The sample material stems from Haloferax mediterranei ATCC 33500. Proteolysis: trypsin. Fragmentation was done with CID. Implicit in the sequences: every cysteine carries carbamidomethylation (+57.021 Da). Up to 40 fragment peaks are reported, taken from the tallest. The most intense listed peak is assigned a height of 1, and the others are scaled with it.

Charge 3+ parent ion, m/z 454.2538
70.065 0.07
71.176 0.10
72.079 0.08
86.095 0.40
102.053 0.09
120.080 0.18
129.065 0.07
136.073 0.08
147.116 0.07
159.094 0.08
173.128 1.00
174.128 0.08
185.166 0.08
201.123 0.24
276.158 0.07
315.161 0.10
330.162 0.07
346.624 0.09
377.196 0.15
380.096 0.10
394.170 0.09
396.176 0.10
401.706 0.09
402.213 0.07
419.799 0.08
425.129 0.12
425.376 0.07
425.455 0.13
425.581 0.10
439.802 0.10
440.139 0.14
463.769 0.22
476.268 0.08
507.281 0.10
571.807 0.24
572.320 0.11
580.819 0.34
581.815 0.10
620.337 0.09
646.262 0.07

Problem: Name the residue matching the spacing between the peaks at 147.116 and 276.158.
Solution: Between the peaks lies a gap of 129.042, matching glutamate (E), for which the residue mass is 129.043.

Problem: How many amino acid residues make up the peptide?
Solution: Its length is 12 residues.

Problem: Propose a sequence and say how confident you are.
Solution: SLFSHTLVVTEK - 0.99

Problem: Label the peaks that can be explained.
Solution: y1 (147.116) | y2 (276.158) | y3 (377.196) | y4 (476.268) | y8++ (463.769) | y9++ (507.281) | y10++ (580.819) | b2 (201.123) | y10-H2O++ (571.807) | a2 (173.128) | imm. V (72.079) | imm. L/I (86.095) | imm. F (120.080)

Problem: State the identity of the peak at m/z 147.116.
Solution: At m/z 147.116: y1, corresponding to the last residue (K), charge 1+.